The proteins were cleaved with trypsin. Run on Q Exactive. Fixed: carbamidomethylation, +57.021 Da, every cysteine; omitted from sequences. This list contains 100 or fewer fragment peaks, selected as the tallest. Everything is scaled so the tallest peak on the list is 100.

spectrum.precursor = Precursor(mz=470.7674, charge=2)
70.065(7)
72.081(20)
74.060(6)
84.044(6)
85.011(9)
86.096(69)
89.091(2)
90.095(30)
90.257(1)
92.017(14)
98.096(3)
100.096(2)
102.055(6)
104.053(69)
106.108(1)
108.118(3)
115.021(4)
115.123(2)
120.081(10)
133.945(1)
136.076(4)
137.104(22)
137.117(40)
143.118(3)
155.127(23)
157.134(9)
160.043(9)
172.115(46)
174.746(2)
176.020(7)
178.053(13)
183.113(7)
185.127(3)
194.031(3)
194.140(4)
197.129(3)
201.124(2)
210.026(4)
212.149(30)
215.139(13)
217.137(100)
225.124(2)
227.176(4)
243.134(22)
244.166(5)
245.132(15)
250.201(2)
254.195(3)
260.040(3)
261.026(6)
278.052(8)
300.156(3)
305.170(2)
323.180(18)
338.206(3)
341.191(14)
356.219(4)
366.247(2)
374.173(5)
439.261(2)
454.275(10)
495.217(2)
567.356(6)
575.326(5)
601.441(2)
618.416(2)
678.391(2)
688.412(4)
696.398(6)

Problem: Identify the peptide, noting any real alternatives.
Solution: MLEILEGK(+8.01) - confident, 99%

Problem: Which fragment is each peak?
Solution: a2 = 217.137; immonium M = 104.053; immonium L/I = 86.096; y1-H2O = 137.117; y2 = 212.149; y1 = 155.127; int(LE) = 243.134; y3-H2O = 323.180; b2 = 245.132; y3 = 341.191; int(LE-CO) = 215.139; y4 = 454.275; immonium E = 102.055; y5 = 567.356; y6 = 696.398; immonium E-H2O = 84.044; b3 = 374.173; int(IL) = 227.176; y2-H2O = 194.140; int(LEI) = 356.219; int(LEG) = 300.156; int(LEI-H2O) = 338.206; y6-H2O = 678.391; int(LE-H2O) = 225.124

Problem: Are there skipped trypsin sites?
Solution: Zero.